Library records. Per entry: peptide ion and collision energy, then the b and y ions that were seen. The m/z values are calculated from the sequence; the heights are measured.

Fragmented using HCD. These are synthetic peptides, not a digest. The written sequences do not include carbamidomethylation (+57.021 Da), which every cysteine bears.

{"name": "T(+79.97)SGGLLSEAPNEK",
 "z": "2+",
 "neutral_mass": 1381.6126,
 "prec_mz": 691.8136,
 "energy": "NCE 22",
 "mzs": [147.113, 269.053, 276.155, 326.075, 383.096, 390.198, 444.227, 487.251, 496.180, 500.769, 529.280, 557.791, 558.288, 601.307, 609.264, 687.331, 696.296, 774.363, 825.339, 887.447, 896.376, 1000.531, 1057.552, 1114.574, 1201.606],
 "intensities": [50, 70, 20, 20, 60, 20, 20, 529, 120, 20, 30, 50, 410, 30, 60, 270, 20, 999, 30, 799, 40, 110, 240, 90, 80],
 "annotation": ["y1", "b2", "y2", "b3", "b4", "y3", "y8++", "y4", "b5", "y9++", "y10++", "y11++", "y5", "y12++", "b6", "y6", "b7", "y7", "b8", "y8", "b9", "y9", "y10", "y11", "y12"]}

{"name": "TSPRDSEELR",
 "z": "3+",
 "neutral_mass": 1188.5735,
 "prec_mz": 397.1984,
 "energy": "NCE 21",
 "mzs": [189.087, 288.203, 417.246, 501.254, 544.770],
 "intensities": [120, 30, 20, 999, 120],
 "annotation": ["b2", "y2", "y3", "y8++", "y9++"]}

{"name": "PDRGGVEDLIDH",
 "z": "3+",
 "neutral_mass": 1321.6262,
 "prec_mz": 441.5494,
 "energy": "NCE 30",
 "mzs": [156.077, 213.087, 213.608, 242.119, 249.140, 271.104, 291.653, 356.175, 369.188, 384.188, 413.688, 470.230, 483.231, 497.272, 555.781, 582.299, 612.299, 613.294, 711.342, 741.341, 826.369, 939.453],
 "intensities": [999, 30, 20, 170, 80, 929, 180, 330, 30, 639, 629, 50, 579, 270, 60, 679, 390, 460, 170, 170, 500, 150],
 "annotation": ["y1", "b2", "b4++", "b5++", "y4++", "y2", "b6++", "b7++", "b3", "y3", "b8++", "b9++", "b5", "y4", "y10++", "b6", "y5", "y11++", "b7", "y6", "b8", "b9"]}

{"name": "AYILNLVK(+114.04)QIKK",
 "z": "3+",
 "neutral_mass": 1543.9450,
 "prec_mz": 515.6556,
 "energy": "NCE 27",
 "mzs": [147.113, 235.108, 275.208, 348.192, 429.282, 485.824, 516.350, 542.846, 599.388, 655.930, 737.461, 758.488, 857.557, 970.641, 1084.684],
 "intensities": [30, 200, 30, 40, 10, 30, 20, 190, 579, 999, 120, 70, 50, 30, 40],
 "annotation": ["y1", "b2", "y2", "b3", "y6++", "y7++", "y4", "y8++", "y9++", "y10++", "y11++", "y5", "y6", "y7", "y8"]}

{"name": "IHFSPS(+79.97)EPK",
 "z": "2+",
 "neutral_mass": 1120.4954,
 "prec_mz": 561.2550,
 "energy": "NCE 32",
 "mzs": [147.113, 244.166, 251.150, 373.208, 398.219, 485.251, 504.713, 637.259, 724.291, 871.360],
 "intensities": [60, 529, 999, 40, 290, 100, 10, 10, 20, 50],
 "annotation": ["y1", "y2", "b2", "y3", "b3", "b4", "y8++", "y5", "y6", "y7"]}